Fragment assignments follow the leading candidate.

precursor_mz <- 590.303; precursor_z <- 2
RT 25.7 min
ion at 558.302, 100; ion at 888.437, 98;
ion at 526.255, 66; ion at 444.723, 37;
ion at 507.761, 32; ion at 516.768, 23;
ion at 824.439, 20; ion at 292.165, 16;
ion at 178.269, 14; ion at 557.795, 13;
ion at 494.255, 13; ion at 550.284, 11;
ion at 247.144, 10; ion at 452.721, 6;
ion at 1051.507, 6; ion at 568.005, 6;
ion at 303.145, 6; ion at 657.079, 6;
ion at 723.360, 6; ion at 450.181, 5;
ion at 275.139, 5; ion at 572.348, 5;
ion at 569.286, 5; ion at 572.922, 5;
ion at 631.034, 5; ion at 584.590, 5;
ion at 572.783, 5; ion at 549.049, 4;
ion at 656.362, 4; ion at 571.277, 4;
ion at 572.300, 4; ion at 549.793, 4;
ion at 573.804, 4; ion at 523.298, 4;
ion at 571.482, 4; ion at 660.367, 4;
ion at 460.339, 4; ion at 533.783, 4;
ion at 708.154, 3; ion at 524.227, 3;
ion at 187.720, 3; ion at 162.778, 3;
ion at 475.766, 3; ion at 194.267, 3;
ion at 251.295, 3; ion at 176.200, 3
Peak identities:
ion	m/z
y2	303.145
y3	450.181
y7	888.437
y7++	444.723
y8	1051.507
y8++	526.255
b2	292.165
b8++	507.761
y7-CH4SO	824.439
y8-CH4SO++	494.255
b2-NH3	275.139
parent-CH4SO++	558.302
internal-PNVKM[Oxidation]H	723.360
Match: KYPNVKM[Oxidation]HF
ID confidence: near certain
Formula: C55H82N14O13S
Theoretical neutral mass: 1178.5907 Da
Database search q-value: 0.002
Protein: Kynurenine 3-monooxygenase (KMO, O15229)
Precursor neutral mass: 1178.591 Da
Stretches of unproven order: P3-K6

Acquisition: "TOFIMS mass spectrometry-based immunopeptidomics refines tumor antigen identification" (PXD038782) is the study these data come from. Sample source (organism): Homo sapiens. Conditions of this sample: extract: HLA ligand immunoaffinity purification; method: Orbitrap Fusion Lumos DDA. Digestion protocol: none (no protease). Frag. method: CID.